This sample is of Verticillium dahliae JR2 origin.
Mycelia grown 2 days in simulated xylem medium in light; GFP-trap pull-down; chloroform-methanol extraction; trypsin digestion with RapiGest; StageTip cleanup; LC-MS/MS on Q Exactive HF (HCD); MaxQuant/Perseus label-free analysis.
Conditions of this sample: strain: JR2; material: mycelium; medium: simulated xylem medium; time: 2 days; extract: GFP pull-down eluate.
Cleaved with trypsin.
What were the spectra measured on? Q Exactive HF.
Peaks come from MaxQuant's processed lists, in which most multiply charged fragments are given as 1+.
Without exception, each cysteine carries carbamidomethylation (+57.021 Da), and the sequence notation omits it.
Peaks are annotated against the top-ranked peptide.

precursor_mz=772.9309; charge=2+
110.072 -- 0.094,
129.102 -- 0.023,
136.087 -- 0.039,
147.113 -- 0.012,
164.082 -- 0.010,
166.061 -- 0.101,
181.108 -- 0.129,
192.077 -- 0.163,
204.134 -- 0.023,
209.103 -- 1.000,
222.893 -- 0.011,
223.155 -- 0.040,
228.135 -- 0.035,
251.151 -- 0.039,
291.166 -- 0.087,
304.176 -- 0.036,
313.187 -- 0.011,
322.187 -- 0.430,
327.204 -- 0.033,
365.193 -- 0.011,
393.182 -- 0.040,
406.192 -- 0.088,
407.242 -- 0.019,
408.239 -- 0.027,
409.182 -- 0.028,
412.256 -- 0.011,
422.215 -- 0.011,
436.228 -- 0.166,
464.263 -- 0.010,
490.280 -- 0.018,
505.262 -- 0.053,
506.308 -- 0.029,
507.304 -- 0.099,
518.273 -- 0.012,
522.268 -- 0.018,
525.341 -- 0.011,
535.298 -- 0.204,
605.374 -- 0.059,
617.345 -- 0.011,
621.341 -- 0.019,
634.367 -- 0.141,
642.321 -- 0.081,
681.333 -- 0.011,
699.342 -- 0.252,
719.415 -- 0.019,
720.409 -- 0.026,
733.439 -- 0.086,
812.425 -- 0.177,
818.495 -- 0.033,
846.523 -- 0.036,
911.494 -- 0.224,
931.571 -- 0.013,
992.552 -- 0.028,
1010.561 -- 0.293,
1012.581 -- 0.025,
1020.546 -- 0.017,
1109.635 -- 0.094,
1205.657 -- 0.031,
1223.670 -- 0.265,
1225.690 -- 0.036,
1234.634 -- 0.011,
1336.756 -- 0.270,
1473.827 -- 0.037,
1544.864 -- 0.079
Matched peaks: 147.113 -> y1 +K, 204.134 -> y2 +G, 291.166 -> y3 +S, 406.192 -> y4 +D, 505.262 -> y5 +V, 642.321 -> y6 +H, 699.342 -> y7 +G, 812.425 -> y8 +I, 911.494 -> y9 +V, 1010.561 -> y10 +V, 1109.635 -> y11 +V, 1223.670 -> y12 +N, 1336.756 -> y13 +I, 1473.827 -> y14 +H, 209.103 -> b2 +AH, 322.187 -> b3 +I, 436.228 -> b4 +N, 535.298 -> b5 +V, 634.367 -> b6 +V, 733.439 -> b7 +V, 846.523 -> b8 +I, 129.102 -> y1-18, 681.333 -> y7-18, 992.552 -> y10-18, 1205.657 -> y12-18, 304.176 -> b3-18, 518.273 -> b5-17, 617.345 -> b6-17, 181.108 -> a2, 507.304 -> a5, 223.155 -> int HI-28, 228.135 -> int IN, 251.151 -> int HI, 313.187 -> int NVV, 327.204 -> int INV, 365.193 -> int HIN, 407.242 -> int VIGH, 409.182 -> int GHVD, 412.256 -> int NVVV, 464.263 -> int HINV, 110.072 -> Imm-H
Peptide matches: {"AHINVVVIGHVDSGK": "99%"}
Mods: none | Chemical formula: C68H113N21O20 | Calculated mass: 1543.8471 Da | Share of listed intensity explained: 85% | Backbone bonds with an ion: 14 of 14 | Stretches of unproven order: none